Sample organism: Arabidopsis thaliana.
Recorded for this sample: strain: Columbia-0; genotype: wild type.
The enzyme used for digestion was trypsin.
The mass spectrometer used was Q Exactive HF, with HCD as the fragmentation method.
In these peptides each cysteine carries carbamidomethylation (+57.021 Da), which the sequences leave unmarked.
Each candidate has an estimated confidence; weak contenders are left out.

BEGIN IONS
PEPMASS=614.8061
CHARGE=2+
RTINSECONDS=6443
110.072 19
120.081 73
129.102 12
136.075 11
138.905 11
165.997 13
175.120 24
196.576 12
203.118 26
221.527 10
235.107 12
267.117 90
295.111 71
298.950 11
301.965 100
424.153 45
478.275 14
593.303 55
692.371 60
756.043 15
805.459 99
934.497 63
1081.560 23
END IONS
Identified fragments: 175.120 -> y1, 478.275 -> y3, 593.303 -> y4, 692.371 -> y5, 805.459 -> y6, 934.497 -> y7, 1081.560 -> y8, 295.111 -> b2, 424.153 -> b3, 267.117 -> a2, 120.081 -> imm. F
ID: M[Oxidation]FELVDW[Trp->Kynurenin]LR, 90%
Modifications: oxidation on M1 and oxidation to kynurenine on W7; Calculated mass: 1227.5958 Da; Precursor mass error: +1.5 ppm; Matched intensity: 71%; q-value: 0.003; Residues the ladder does not order: W7-L8